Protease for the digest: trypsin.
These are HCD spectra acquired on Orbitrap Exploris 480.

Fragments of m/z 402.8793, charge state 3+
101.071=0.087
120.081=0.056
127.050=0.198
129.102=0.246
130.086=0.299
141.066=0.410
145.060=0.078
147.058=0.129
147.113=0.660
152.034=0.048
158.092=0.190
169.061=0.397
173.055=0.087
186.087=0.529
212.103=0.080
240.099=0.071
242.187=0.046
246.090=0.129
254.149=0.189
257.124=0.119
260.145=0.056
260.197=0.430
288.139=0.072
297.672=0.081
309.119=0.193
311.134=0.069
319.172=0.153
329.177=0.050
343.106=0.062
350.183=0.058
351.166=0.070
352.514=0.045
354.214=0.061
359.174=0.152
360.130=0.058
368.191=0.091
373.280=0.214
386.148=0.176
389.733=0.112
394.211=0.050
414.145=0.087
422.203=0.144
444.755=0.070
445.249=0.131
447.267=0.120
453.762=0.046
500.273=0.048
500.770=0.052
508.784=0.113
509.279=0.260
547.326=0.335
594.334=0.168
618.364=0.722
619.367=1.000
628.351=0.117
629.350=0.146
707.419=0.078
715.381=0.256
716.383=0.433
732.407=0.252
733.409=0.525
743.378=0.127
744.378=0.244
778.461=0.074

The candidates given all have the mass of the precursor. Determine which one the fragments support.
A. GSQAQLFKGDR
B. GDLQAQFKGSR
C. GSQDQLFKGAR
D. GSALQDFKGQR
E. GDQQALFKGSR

Answer: E, GDQQALFKGSR. Compare the matched b and y ions: 1 for A, 5 for B, 1 for C, 2 for D and 10 for E.

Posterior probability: 0.99
What each peak is:
imm Q	101.071
imm F	120.081
a2	145.060
y1-NH3	158.092
b2	173.055
y5²⁺	297.672
y3	319.172
y6²⁺	354.214
y7²⁺	389.733
y8-H2O²⁺	444.755
y8-NH3²⁺	445.249
y4	447.267
y8²⁺	453.762
y9-H2O²⁺	508.784
y9-NH3²⁺	509.279
y5	594.334
y6	707.419
y7	778.461